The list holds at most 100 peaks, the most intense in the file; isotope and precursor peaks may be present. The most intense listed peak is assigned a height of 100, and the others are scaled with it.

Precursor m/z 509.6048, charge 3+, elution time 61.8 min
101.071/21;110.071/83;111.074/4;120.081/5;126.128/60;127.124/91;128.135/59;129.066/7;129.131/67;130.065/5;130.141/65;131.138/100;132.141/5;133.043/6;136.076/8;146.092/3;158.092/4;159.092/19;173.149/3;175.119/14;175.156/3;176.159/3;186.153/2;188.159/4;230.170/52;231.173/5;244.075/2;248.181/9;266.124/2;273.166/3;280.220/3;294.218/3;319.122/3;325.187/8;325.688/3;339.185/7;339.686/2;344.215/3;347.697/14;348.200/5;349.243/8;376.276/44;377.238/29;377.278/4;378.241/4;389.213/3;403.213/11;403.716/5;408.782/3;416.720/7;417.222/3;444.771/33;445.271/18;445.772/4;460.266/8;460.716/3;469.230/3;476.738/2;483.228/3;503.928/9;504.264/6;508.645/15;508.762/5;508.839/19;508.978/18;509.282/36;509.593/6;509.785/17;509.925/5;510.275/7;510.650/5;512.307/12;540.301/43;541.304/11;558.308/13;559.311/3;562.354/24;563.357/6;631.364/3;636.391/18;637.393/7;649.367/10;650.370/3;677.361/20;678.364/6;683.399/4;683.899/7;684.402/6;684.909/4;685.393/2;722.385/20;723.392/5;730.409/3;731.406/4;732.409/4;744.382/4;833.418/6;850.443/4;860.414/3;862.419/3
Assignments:
ion	m/z
y(1)	376.276
y(2)	562.354
y(3)	722.385
y(4)	850.443
b(1)	377.238
b(2)	540.301
b(3)	677.361
b(3)++	339.185
b(4)++	403.213
b(5)++	483.228
y(2)-NH3++	273.166
y(4)-NH3	833.418
a(1)	349.243
a(2)	512.307
a(3)	649.367
parent-NH3+++	503.928
internal HQ	266.124
imm. Q	101.071
imm. H	110.071
imm. F	120.081
imm. C(cam)	133.043
imm. Y	136.076
imm. W	159.092
cleaved tag	230.170
reporter ion	126.128
reporter ion	127.124
reporter ion	128.135
reporter ion	129.131
reporter ion	130.141
reporter ion	131.138
imm. H M+1	111.074
reporter ion M+1	132.141
cleaved tag M+1	231.173
b(3)++ M+1	339.686
y(1) M+1	377.278
b(1) M+1	378.241
b(4)++ M+1	403.716
parent-NH3+++ M+1	504.264
b(2) M+1	541.304
y(2) M+1	563.357
a(3) M+1	650.370
b(3) M+1	678.364
y(3) M+1	723.392
Shortlist:
  [+229.1629]-FYHQC[+57.0215]WK[+229.1629], 99%
Mods: a TMT 6/10/11-plex tag on the N-terminus, carbamidomethylation on C5 and a TMT 6/10/11-plex tag on K7 | Elemental formula: C67[13C]8H105N15[15N]2O15S | Explained intensity: 70% | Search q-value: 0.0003 | Source protein: CD59 glycoprotein (CD59, Q32PA1) | Residues: 59-65 | Organism: Bos taurus | Neutral mass: 1525.793 Da

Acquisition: Taxon: Bos taurus. Conditions of this sample: material: serum; time: 12-24 h after calving; mixed groups: retained placenta and physiologic puerperium samples plus pooled internal standard. Enzyme used for proteolysis: trypsin. Measured on Q Exactive.